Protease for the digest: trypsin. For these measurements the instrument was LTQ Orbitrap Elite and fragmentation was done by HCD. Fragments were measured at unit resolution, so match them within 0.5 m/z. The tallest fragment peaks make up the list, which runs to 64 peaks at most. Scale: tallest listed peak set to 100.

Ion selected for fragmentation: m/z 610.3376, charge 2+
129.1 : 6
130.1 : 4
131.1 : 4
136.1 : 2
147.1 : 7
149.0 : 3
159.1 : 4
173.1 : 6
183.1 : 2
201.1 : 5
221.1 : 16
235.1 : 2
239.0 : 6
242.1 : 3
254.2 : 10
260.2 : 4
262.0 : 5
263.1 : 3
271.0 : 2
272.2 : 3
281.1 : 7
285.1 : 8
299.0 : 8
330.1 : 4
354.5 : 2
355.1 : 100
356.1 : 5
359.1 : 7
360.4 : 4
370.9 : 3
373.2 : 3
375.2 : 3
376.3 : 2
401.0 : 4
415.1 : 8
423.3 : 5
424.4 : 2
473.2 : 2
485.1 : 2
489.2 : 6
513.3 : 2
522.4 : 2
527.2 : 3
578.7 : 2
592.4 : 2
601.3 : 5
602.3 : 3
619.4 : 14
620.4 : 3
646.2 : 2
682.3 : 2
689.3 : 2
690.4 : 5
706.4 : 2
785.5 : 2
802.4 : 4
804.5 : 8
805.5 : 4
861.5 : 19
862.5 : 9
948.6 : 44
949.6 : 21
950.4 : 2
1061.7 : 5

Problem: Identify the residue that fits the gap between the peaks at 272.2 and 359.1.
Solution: gap=86.9; residue=serine (S); residue mass=87.0

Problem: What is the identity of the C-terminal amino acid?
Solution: Lysine, K.

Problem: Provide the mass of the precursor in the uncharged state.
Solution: Evaluating 2 × (m/z − 1.00728) gives 1218.661 Da.

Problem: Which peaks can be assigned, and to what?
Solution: 147.1 y1 +K, 260.2 y2 +L, 423.3 y3 +Y, 522.4 y4 +V, 619.4 y5 +P, 690.4 y6 +A, 804.5 y7 +N, 861.5 y8 +G, 948.6 y9 +S, 1061.7 y10 +I, 159.1 b2 +AS, 272.2 b3 +I, 359.1 b4 +S, 129.1 y1-H2O, 242.1 y2-H2O, 254.2 b3-H2O, 513.3 b6-NH3, 131.1 a2, 136.1 imm. Y, 620.4 y5 iso1, 805.5 y7 iso1, 862.5 y8 iso1, 949.6 y9 iso1

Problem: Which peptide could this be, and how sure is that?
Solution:
- ASISGNAPVYLK - almost certain, 99%

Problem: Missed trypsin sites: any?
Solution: Zero missed sites.

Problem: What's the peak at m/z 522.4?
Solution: m/z 522.4 = y4; the last 4 residues (VYLK), charge 1+.

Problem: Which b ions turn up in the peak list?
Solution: b2, b3 and b4.

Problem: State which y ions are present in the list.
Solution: y1, y2, y3, y4, y5, y6, y7, y8, y9 and y10.